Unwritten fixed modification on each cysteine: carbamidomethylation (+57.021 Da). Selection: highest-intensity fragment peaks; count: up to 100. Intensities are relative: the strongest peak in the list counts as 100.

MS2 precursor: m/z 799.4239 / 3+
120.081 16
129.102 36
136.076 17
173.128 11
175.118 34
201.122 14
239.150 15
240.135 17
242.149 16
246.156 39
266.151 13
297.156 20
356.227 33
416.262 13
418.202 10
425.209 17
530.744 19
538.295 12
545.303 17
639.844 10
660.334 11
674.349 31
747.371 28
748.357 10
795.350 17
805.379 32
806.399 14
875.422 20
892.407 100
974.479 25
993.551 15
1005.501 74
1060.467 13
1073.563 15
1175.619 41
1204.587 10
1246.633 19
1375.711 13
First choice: QKVPAQQLQEAGILSMEELQR
How sure: 99%
PTMs: none
Precursor error: -1.3 ppm
Cleavages seen: 12 of 20
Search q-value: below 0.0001
Precursor neutral mass: 2395.250 Da
Order not fixed by the main ion series: Q1-V3, P4-Q9, L19-Q20
Assigned peaks:
175.118,y1 +R
416.262,y3 +LQ
545.303,y4 +E
674.349,y5 +E
805.379,y6 +M
892.407,y7 +S
1005.501,y8 +L
1175.619,y10 +GI
1246.633,y11 +A
1375.711,y12 +E
356.227,b3 +QKV
639.844,b12++
239.150,b2-H2O
240.135,b2-NH3
173.128,LS-CO internal
201.122,LS internal
242.149,QL internal
297.156,PAQ internal
538.295,PAQQL internal

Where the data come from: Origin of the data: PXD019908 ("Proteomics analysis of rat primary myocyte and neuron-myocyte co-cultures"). Source species: Rattus norvegicus. Proteolytic enzyme: trypsin. Data were collected on Q Exactive.